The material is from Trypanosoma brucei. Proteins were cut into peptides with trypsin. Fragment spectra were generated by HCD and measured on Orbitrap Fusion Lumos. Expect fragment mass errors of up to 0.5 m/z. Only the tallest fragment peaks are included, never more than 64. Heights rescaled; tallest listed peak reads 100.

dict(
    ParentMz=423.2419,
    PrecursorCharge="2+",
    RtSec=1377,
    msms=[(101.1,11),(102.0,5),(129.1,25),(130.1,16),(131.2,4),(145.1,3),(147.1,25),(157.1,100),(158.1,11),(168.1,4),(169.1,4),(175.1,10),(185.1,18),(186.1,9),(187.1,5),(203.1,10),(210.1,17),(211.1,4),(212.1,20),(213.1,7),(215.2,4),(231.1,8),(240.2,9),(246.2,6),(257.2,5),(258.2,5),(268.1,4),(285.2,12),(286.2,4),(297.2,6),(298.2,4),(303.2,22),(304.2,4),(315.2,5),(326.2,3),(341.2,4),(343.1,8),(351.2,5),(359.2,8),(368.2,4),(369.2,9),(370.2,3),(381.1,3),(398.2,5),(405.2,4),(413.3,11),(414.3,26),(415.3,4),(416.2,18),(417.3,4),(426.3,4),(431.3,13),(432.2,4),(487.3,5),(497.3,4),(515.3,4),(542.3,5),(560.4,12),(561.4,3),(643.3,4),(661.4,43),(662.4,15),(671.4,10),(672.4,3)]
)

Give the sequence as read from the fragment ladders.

The precursor sits at m/z 423.2419 with charge 2+, so the neutral mass is 844.469 Da.

y ions: C-terminus first, starting mass water plus a proton (19.018):
y1 147.1: +128.1 = K/Q
y2 246.2: +99.1 = V
y3 303.2: +57.0 = G
y4 431.3: +128.1 = K/Q
y5 560.4: +129.1 = E
y6 661.4: +101.0 = T
What remains between the final y ion and the whole peptide (MH+)? 184.1 = maybe A + L/I, or P + S; order not shown

Together the steps give <184.1>TE(K/Q)GV(K/Q), with each open stretch written as its mass.

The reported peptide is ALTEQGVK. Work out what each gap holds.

The gap of 184.1 is AL, calculated 184.121.
The peptide's calculated mass is 844.465 Da.

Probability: 0.99
Peak labels:
| m/z | ion |
|---|---|
| 147.1 | y1 |
| 246.2 | y2 |
| 303.2 | y3 |
| 431.3 | y4 |
| 560.4 | y5 |
| 661.4 | y6 |
| 185.1 | b2 |
| 129.1 | y1-18 |
| 285.2 | y3-18 |
| 413.3 | y4-18 |
| 542.3 | y5-18 |
| 643.3 | y6-18 |
| 268.1 | b3-18 |
| 157.1 | a2 |
| 258.2 | a3 |
| 515.3 | a5 |
| 671.4 | a7 |
| 432.2 | y4 isotope |
| 561.4 | y5 isotope |
| 662.4 | y6 isotope |